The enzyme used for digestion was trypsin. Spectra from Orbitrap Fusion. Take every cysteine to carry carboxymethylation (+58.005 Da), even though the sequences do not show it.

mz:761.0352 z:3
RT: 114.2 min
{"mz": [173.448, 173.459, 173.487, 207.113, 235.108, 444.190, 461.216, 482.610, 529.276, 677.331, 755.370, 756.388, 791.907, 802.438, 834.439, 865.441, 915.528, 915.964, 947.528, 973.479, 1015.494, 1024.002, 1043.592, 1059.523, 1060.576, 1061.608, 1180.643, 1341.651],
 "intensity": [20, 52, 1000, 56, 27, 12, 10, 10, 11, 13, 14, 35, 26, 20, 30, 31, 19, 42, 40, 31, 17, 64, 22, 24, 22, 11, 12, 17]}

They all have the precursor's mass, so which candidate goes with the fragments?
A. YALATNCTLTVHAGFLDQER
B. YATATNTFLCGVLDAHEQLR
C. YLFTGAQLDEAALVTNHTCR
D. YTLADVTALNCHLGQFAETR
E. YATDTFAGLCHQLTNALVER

E (YATDTFAGLCHQLTNALVER). b and y ion matches: 3 for A, 4 for B, 2 for C, 1 for D and 13 for E.

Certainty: 99%
Peak labels:
| m/z | ion |
|---|---|
| 802.438 | y7 |
| 915.528 | y8 |
| 1043.592 | y9 |
| 1180.643 | y10 |
| 1341.651 | y11 |
| 756.388 | y13 2+ |
| 791.907 | y14 2+ |
| 865.441 | y15 2+ |
| 915.964 | y16 2+ |
| 973.479 | y17 2+ |
| 1024.002 | y18 2+ |
| 1059.523 | y19 2+ |
| 235.108 | b2 |
| 1015.494 | y18-NH3 2+ |
| 207.113 | a2 |
| 755.370 | precursor-NH3 3+ |